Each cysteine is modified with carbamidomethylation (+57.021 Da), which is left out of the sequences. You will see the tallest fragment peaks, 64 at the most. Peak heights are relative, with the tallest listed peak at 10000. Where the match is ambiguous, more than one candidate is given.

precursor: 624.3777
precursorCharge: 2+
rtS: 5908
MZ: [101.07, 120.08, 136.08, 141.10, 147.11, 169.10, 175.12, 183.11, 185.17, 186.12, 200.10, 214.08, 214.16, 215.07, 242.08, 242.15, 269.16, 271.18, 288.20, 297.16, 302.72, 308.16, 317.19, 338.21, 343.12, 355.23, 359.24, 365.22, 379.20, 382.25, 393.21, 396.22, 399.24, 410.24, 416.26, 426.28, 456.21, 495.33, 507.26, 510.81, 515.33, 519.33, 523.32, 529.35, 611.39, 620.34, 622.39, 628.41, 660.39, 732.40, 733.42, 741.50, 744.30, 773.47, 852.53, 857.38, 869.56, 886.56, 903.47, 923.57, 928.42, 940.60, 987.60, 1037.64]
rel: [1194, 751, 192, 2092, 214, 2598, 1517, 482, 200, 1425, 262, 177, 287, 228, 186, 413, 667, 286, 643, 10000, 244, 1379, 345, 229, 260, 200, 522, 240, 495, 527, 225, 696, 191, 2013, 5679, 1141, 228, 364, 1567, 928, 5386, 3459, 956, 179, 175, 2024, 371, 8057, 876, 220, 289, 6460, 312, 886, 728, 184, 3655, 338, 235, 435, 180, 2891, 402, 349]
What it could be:
#1 [-17.0265]-QVPAQLLVGALR: almost certain, 99%
Modified residues: cyclisation to pyroglutamate on the N-terminus
Theoretical neutral mass: 1246.7398 Da
Precursor error: +0.9 ppm
Fragment annotation: y1 at 175.12 | y2 at 288.20 | y3 at 359.24 | y4 at 416.26 | y5 at 515.33 | y6 at 628.41 | y7 at 741.50 | y8 at 869.56 | y9 at 940.60 | y10 at 1037.64 | y10(2+) at 519.33 | b3 at 308.16 | b4 at 379.20 | b5 at 507.26 | b6 at 620.34 | b7 at 733.42 | y2-NH3 at 271.18 | y4-NH3 at 399.24 | y6-NH3 at 611.39 | y8-NH3 at 852.53 | y9-NH3 at 923.57 | y10-NH3(2+) at 510.81 | a2 at 183.11 | int. PA-CO at 141.10 | int. PA at 169.10 | int. AQ at 200.10 | int. QL-CO at 214.16 | int. QL at 242.15 | int. PAQ at 297.16 | int. QLL at 355.23 | int. VPAQ at 396.22 | int. PAQL at 410.24 | int. PAQLL at 523.32 | int. PAQLLV at 622.39 | imm Q at 101.07

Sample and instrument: The specimen is from Homo sapiens. Sample details: material: saliva; clinical group: healthy; fraction: 6. Precursors were fragmented using HCD.